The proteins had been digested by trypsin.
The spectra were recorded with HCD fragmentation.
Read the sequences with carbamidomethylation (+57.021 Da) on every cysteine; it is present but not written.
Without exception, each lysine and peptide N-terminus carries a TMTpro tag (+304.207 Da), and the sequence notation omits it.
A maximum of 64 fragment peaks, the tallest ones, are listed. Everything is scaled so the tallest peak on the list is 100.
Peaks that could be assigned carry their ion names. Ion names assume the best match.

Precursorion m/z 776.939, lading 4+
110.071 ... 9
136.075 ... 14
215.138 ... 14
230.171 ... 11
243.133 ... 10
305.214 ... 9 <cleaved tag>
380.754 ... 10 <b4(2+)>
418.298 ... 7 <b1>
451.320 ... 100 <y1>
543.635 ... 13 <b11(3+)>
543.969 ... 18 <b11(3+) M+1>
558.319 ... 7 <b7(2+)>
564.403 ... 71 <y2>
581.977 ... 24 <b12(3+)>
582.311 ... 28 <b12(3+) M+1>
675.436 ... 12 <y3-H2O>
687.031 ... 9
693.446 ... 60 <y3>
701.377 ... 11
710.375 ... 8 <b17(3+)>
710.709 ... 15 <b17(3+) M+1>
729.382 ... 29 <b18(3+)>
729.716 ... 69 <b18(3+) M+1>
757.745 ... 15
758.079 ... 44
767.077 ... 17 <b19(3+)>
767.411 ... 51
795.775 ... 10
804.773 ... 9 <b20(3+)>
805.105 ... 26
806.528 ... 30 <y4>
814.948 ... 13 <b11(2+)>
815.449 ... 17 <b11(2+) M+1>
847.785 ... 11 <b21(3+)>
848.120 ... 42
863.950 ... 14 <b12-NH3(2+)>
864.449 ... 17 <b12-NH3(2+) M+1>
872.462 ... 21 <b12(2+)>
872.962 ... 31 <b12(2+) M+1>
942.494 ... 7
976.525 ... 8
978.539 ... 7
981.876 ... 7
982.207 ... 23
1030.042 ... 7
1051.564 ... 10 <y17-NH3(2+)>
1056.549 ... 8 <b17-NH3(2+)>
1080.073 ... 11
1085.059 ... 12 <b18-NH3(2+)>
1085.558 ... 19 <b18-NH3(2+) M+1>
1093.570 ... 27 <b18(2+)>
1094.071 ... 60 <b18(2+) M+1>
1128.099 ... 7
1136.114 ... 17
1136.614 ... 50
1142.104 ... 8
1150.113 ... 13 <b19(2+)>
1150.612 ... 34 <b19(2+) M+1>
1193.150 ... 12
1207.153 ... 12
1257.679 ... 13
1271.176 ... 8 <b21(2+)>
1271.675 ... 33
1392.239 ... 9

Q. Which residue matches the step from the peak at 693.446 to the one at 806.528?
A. The difference is 113.082, which corresponds to leucine or isoleucine (L/I), residue mass 113.084.

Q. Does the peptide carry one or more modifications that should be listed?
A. Negative.

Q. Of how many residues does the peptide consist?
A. The peptide is 23 residues long.

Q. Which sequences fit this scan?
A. IVSRPEELREDDVGTGAGLLEIK [very strong]

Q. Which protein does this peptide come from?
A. T-complex protein 1 subunit gamma (CCT3, P49368), residues 331 to 353.

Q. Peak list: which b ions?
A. b1, b4, b7, b11, b12, b17, b18, b19, b20 and b21.